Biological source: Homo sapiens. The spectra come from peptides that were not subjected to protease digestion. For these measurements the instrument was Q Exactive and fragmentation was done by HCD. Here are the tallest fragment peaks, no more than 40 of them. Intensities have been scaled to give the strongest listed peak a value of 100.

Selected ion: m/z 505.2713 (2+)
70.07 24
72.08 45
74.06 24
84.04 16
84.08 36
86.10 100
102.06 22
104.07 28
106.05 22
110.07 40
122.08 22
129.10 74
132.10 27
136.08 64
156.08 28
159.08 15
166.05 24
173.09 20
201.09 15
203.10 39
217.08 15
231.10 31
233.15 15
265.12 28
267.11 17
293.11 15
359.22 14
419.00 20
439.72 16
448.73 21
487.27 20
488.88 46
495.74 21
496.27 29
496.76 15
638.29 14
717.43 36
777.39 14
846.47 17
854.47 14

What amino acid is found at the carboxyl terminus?
Leucine or isoleucine, L/I.

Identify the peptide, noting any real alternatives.
YEKRAETL 0.99

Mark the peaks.
imm. L/I (86.10), imm. Y (136.08), imm. K-NH3 (84.08), y6 (717.43), parent-H2O 2+ (496.27), a2 (265.12), y1 (132.10), imm. T (74.06), imm. E (102.06), y7 (846.47), imm. E-H2O (84.04), b7 2+ (439.72), y2 (233.15), b2 (293.11), b6 (777.39), y6 2+ (359.22)

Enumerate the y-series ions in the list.
y1, y2, y6 and y7.